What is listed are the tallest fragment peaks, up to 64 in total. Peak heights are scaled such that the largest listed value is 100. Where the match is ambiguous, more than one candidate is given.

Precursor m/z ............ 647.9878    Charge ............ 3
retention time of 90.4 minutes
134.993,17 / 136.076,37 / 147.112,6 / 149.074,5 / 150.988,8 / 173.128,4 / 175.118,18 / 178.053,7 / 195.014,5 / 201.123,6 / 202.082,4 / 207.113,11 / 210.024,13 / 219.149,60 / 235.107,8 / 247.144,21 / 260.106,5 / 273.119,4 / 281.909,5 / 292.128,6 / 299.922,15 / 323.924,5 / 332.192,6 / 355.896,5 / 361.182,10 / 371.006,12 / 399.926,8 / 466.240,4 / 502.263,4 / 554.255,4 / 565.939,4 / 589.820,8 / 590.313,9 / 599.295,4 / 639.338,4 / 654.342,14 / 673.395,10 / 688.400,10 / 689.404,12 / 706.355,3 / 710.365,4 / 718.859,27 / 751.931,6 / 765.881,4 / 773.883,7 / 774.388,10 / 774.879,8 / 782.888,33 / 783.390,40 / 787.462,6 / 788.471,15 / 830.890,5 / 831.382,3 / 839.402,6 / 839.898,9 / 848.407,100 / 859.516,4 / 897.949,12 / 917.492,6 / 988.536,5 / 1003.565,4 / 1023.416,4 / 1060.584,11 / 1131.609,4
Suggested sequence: FVMQEEFSRDGKALER (0.99)
Mods: none; Formula: C84H132N24O27S; Mass error: +0.1 ppm; Bond coverage: 8 of 15; Protein's organism: Homo sapiens; Observed mass: 1940.942 Da
Fragment ions: 175.12 y1, 207.11 int FS-28, 219.15 a2, 235.11 int FS, 247.14 b2, 260.11 int MQ, 565.94 y14^3+, 589.82 y10^2+, 654.34 y11^2+, 673.40 y6, 718.86 y12^2+, 773.88 y13-18^2+, 774.39 y13-18^2+ 13C, 782.89 y13^2+, 783.39 y13^2+ 13C, 839.40 y14-18^2+, 839.90 y14-17^2+, 848.41 y14^2+, 897.95 y15^2+

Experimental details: The study covers Homo sapiens and Mus musculus. The protease here was trypsin. MS used: Q Exactive.